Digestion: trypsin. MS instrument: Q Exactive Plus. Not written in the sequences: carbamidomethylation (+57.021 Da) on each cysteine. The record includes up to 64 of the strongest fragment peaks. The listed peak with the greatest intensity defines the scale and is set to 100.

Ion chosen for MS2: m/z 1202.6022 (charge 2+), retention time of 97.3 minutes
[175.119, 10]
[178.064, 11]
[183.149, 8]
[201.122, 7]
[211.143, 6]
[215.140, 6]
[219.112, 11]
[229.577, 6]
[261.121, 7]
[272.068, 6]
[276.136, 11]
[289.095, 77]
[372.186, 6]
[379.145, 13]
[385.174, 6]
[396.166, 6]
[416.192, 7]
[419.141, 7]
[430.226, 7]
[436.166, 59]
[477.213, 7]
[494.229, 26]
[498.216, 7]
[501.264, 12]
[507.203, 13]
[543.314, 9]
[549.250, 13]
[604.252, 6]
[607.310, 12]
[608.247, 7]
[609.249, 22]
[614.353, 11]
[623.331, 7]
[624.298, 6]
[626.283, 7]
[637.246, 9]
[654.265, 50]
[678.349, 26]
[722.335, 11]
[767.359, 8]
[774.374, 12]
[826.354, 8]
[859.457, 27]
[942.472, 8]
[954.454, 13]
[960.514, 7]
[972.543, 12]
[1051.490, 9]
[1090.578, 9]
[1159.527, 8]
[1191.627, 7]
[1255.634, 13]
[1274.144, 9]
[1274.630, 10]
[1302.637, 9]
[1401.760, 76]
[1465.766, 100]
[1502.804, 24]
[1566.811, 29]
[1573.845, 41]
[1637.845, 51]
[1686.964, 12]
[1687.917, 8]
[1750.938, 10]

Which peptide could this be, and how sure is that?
{"AFCQFIATPITSLFEAIM(ox)AEK": "99%"}

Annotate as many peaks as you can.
[(494.229, "y4"), (607.310, "y5"), (678.349, "y6"), (954.454, "y8"), (1255.634, "y11"), (1465.766, "y13"), (1566.811, "y14"), (1637.845, "y15"), (1750.938, "y16"), (219.112, "b2"), (379.145, "b3"), (507.203, "b4"), (654.265, "b5"), (767.359, "b6"), (543.314, "y5-CH4SO"), (614.353, "y6-CH4SO"), (1090.578, "y10-CH4SO"), (1191.627, "y11-CH4SO"), (1401.760, "y13-CH4SO"), (1502.804, "y14-CH4SO"), (1573.845, "y15-CH4SO"), (637.246, "b5-NH3"), (436.166, "int(FCQ)"), (549.250, "int(CQFI)")]

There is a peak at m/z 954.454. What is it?
The peak at m/z 954.454 is the ion y8, which here means the last 8 residues (FEAIMAEK), charge 1+.

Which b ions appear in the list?
b2, b3, b4, b5 and b6.

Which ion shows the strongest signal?
m/z 1465.766: y13, the last 13 residues (PITSLFEAIMAEK), charge 1+.

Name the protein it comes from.
Tr-type G domain-containing protein (PTTT1_LOCUS10886, A0A8J9X1A3), residues 177 to 197.